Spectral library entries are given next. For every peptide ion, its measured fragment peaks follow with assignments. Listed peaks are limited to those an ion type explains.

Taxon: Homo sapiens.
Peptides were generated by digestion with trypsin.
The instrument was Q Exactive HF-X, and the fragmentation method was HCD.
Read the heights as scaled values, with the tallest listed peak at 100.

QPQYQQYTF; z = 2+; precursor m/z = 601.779
101.071	30	a1
120.081	84	imm F
136.076	100	imm Y
166.086	81	y1
267.134	42	y2
337.151	80	b3-17
420.186	29	internal QYQ
645.306	26	b5
755.347	28	b6-18
773.352	32	b6
Est. probability: 99%